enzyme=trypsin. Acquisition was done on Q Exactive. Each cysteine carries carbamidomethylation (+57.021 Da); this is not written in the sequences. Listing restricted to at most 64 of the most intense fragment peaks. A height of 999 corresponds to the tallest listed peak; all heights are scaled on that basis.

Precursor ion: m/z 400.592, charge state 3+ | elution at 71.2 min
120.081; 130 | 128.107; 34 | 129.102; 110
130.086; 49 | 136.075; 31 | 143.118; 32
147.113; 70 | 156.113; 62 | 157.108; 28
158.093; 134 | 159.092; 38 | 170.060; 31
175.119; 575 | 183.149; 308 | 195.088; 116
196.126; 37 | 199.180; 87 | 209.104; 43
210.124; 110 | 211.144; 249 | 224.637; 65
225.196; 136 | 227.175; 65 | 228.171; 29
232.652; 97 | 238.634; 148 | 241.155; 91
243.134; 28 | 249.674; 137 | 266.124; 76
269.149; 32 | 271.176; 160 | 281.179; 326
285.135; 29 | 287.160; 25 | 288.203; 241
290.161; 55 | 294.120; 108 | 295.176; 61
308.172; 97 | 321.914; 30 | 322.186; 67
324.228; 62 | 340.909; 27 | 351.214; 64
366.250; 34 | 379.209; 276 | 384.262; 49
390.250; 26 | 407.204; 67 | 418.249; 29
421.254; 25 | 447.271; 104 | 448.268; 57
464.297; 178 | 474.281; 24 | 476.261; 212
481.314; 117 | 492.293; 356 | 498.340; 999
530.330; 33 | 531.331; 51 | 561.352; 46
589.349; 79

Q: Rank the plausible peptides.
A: LAHGLPLPLLR
How sure: 99%

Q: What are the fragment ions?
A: 498.34 y(4); 175.12 y(1); 492.29 b(5); 183.15 int LP-CO; 379.21 b(4); 211.14 int LP; 288.20 y(2); 464.30 a(5); 271.18 y(2)-NH3; 249.67 y(4)++; 158.09 y(1)-NH3; 481.31 y(4)-NH3; 195.09 int HG; 308.17 int HGL; 199.18 int LL-CO; 589.35 b(6); 266.12 int AHG; 322.19 b(3); 227.18 int LL; 351.21 a(4); 324.23 int LPL; 295.18 b(6)++; 384.26 y(3)-NH3; 561.35 a(6); 209.10 int AH; 157.11 y(1)-H2O; 474.28 b(5)-H2O

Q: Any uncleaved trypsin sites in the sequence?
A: None present.

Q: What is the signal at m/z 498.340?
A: The ion at m/z 498.340 is y(4), corresponding to the last 4 residues (PLLR), charge 1+.

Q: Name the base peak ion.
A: m/z 498.340, ion y(4), the last 4 residues (PLLR), charge 1+.